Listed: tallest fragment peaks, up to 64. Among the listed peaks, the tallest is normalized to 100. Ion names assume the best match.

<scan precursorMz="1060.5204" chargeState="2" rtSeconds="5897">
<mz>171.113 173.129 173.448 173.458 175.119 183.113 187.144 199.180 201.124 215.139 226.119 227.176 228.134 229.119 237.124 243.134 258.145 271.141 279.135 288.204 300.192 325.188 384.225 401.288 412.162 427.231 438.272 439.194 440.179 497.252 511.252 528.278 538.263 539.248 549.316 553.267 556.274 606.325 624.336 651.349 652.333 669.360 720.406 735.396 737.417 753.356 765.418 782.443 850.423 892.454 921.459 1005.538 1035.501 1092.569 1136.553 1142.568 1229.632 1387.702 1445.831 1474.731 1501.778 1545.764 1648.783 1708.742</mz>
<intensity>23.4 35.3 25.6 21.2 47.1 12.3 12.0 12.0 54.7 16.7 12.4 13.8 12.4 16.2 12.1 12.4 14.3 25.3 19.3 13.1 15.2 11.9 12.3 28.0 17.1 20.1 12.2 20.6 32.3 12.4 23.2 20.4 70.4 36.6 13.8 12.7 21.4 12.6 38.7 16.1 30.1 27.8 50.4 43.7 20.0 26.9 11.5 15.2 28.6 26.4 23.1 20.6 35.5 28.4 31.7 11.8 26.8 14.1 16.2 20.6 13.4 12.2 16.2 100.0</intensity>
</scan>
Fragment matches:
175.119,y1+ +R
288.204,y2+ +I
401.288,y3+ +L
720.406,y6+ +GFD
892.454,y8+ +GD
1005.538,y9+ +I
1092.569,y10+ +S
1229.632,y11+ +H
1387.702,y13+ +GT
1474.731,y14+ +S
1545.764,y15+ +A
1648.783,y16+ +C
201.124,b2+ +SI
300.192,b3+ +V
183.113,b2-H2O+
173.129,a2+
258.145,internal SIG
Likeliest peptide: SIVTACASGTHSIGDGFDLIR (prob. 99%)
Modified residues: none; Formula: C90H146N26O31S; Calculated monoisotopic mass: 2119.0368 Da; Error: -5.0 ppm; Matched intensity: 29%; Cleavages seen: 14 of 20; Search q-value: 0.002; Protein match: 3-oxoacyl-[acyl-carrier-protein] synthase 2 (fabF, D5RC74); Position in protein: 158-178; Neutral mass: 2119.026 Da

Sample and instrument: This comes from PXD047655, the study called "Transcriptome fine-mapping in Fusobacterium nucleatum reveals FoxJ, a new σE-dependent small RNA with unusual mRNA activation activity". The sample derives from Fusobacterium nucleatum subsp. nucleatum ATCC 23726. Conditions of this sample: strain: ATCC 23726; material: cells; genome: NZ_CP028109.1. Protein cleavage by trypsin. Instrument and fragmentation method: Orbitrap Fusion, HCD.